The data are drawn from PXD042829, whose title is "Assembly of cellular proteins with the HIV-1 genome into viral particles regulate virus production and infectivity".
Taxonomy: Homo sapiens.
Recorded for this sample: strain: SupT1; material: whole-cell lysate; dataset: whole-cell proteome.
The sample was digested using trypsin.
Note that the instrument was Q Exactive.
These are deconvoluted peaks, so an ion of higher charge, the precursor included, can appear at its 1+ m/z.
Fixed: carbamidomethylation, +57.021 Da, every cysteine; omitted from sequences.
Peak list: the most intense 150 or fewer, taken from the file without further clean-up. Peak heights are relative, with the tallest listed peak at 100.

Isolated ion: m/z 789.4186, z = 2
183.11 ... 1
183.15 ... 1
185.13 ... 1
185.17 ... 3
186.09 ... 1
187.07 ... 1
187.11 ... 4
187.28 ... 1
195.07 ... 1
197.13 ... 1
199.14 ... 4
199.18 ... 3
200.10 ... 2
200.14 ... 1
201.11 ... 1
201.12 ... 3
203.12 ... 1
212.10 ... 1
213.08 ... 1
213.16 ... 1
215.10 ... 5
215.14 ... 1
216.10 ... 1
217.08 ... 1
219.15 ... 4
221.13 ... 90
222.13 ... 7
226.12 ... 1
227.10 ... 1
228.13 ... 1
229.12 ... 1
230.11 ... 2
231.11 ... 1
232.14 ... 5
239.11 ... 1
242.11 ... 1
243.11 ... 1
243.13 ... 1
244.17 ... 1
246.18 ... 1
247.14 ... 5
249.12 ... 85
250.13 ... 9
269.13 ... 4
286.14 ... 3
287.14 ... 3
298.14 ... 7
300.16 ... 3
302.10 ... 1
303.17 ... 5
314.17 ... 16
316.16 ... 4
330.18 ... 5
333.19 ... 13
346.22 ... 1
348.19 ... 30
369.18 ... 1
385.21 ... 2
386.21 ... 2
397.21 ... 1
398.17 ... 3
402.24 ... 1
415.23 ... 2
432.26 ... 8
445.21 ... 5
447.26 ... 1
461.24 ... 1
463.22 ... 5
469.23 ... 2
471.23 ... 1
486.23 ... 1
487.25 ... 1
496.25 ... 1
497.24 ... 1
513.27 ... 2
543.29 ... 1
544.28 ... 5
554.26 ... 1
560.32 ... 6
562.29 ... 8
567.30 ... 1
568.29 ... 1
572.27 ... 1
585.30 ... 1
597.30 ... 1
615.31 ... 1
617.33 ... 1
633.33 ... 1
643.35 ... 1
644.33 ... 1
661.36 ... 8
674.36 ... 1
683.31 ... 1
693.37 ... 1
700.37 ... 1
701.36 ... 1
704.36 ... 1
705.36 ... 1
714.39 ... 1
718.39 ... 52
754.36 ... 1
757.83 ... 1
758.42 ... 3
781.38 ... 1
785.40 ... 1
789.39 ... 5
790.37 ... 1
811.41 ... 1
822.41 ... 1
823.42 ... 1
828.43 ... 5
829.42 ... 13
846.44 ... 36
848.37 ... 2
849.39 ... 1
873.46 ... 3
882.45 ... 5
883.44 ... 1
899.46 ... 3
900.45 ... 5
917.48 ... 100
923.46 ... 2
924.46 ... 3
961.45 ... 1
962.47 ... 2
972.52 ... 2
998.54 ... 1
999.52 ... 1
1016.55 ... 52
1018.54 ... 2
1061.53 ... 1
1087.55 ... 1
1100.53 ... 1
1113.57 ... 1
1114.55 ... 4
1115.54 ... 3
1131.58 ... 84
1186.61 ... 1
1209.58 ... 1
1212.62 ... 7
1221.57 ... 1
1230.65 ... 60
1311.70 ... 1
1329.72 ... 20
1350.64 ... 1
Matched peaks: 232.14: y2 | 333.19: y3 | 432.26: y4 | 560.32: y5 | 718.39: y7 | 846.44: y8 | 1016.55: y10 | 1131.58: y11 | 1230.65: y12 | 1329.72: y13 | 249.12: b2 | 348.19: b3 | 447.26: b4 | 562.29: b5 | 661.36: b6 | 917.48: b9 | 543.29: y5-NH3 | 644.33: y6-NH3 | 700.37: y7-H2O | 701.36: y7-NH3 | 828.43: y8-H2O | 829.42: y8-NH3 | 998.54: y10-H2O | 999.52: y10-NH3 | 1113.57: y11-H2O | 1114.55: y11-NH3 | 1311.70: y13-H2O | 231.11: b2-H2O | 330.18: b3-H2O | 544.28: b5-H2O | 643.35: b6-H2O | 899.46: b9-H2O | 900.45: b9-NH3 | 221.13: a2 | 183.11: int(VT-H2O) | 186.09: int(QG) | 187.11: int(VD-CO) | 199.14: int(VV) | 200.10: int(AQ) | 200.14: int(QV-CO) | 201.12: int(VT) | 212.10: int(TQ-H2O) | 215.10: int(VD) | 219.15: int(FV-CO) | 228.13: int(QV) | 230.11: int(TQ) | 247.14: int(FV) | 269.13: int(QGT-H2O) | 286.14: int(DVA) | 287.14: int(QGT) | 314.17: int(VVD) | 346.22: int(FVV) | 385.21: int(VDVA) | 386.21: int(GTQV) | 461.24: int(FVVD) | 201.11: int(AQ) isotope | 222.13: a2 isotope | 250.13: b2 isotope
Hits:
1) TFVVDVAQGTQVTGR (0.99)
Formula: C68H112N20O23 | Theoretical neutral mass: 1576.8209 Da | Mass error: +1.1 ppm | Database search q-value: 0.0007 | From protein: Proliferation-associated protein 2G4 (PA2G4, Q9UQ80) | Protein positions: 124-138 | Precursor neutral mass: 1576.823 Da | Peptide ends: one end was not made by the enzyme | Residues whose order the peaks leave open: T1-F2, G14-R15